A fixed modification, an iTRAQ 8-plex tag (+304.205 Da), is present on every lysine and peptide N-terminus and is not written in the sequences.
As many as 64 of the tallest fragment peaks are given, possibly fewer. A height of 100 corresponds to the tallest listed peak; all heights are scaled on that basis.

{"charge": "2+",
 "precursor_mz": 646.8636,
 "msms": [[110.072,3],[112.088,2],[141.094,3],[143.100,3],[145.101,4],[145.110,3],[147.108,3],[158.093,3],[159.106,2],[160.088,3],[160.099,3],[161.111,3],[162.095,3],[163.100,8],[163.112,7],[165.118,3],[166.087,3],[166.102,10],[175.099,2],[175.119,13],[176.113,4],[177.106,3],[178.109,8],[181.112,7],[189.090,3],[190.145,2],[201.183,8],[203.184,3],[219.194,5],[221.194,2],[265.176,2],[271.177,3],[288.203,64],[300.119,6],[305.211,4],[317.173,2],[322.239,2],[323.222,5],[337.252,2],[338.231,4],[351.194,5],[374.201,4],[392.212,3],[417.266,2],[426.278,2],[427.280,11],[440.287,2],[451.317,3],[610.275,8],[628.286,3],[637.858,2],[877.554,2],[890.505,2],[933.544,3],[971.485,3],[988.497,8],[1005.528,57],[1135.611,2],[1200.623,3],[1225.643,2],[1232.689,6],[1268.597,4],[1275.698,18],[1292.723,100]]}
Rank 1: NRVSEDLR
Estimated probability: 0.40
Could also be: none close
Precursor neutral mass: 1291.713 Da
Assignments: prec at 1292.723, y2 at 288.203, b6 at 1005.528, y1 at 175.119, b6-NH3 at 988.497, intact tag at 305.211, y2-NH3 at 271.177, y1-NH3 at 158.093, prec-H2O++ at 637.858, b5 at 890.505, imm. R-NH3 at 112.088

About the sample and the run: Sample species: Homo sapiens. Sample details: material: wound scraping; clinical group: neuropathic diabetic foot ulcer. Protein digestion was performed with trypsin. Acquisition was done on Q Exactive. Multiply charged fragments may be listed at their singly charged m/z, since the data were charge-deconvoluted.